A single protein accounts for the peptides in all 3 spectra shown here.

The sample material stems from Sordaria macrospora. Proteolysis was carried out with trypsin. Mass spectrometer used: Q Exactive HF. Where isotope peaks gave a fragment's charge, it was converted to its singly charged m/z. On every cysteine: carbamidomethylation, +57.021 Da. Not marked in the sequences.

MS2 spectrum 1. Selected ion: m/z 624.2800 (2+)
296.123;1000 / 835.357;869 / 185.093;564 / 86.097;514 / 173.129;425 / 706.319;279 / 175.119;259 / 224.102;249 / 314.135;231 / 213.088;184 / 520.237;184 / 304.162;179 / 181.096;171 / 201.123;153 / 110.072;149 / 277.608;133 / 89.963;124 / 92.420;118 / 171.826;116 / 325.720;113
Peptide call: DPTVEWSEER
Estimated probability: 99%
Annotated peaks:
296.123	b3-H2O
835.357	y6
185.093	a2
173.129	internal TV-CO
706.319	y5
175.119	y1
314.135	b3
213.088	b2
520.237	y4
304.162	y2
201.123	internal TV

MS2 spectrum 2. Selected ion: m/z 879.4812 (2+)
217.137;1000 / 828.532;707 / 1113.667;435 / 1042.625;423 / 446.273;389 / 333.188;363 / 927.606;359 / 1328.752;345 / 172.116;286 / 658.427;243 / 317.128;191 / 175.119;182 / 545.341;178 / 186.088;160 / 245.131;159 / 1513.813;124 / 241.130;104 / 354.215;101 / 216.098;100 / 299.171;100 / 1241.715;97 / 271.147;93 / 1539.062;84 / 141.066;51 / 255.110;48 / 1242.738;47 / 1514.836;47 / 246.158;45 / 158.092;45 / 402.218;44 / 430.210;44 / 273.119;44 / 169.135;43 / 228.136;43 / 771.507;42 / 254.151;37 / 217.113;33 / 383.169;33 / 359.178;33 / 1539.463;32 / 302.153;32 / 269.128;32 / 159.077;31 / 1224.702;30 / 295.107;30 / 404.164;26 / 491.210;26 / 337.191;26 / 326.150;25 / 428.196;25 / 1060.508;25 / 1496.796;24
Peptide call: MIGGASQADVGILVISAR
Estimated probability: 99%
Annotated peaks:
217.137	a2
828.532	y8
1113.667	y11
1042.625	y10
446.273	y4
333.188	y3
927.606	y9
1328.752	y13
658.427	y6
175.119	y1
545.341	y5
186.088	internal GGA
245.131	b2
1513.813	y16
216.098	internal SQ
299.171	internal IGGA
1241.715	y12
141.066	internal AS-H2O
246.158	y2
158.092	y1-NH3
402.218	a5
430.210	b5
273.119	internal GGAS
228.136	internal IGG
771.507	y7
359.178	b4
302.153	b3
159.077	internal AS
1224.702	y12-NH3
1496.796	y16-NH3

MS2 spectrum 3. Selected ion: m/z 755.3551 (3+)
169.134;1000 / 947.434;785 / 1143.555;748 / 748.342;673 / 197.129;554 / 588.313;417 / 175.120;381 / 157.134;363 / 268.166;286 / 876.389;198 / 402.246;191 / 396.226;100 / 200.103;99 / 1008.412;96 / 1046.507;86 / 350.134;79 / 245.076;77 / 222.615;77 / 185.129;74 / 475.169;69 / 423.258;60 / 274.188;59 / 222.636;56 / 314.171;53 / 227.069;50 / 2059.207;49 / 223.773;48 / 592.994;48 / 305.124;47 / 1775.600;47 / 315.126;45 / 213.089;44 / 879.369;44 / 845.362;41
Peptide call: ALYGETEDEIPVAQCGEQVR
Estimated probability: 99%
Annotated peaks:
169.134	internal PV-CO
947.434	y8
1143.555	y10
748.342	y6
197.129	internal PV
588.313	y5
175.120	y1
157.134	a2
268.166	internal PVA
876.389	y7
402.246	y3
396.226	internal PVAQ
200.103	internal AQ
1008.412	b9
1046.507	y9
350.134	internal YGE
245.076	internal ED
185.129	b2
475.169	internal ETED
274.188	y2
879.369	b8

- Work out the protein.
  Elongation factor 1-alpha (SMACR_03426, A0A8S8ZCE2).

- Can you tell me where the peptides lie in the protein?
  MIGGASQADVGILVISAR (396-413), DPTVEWSEER (451-460), ALYGETEDEIPVAQCGEQVR (574-593).

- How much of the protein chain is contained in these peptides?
  They account for 48 of the protein's 733 residues (7%).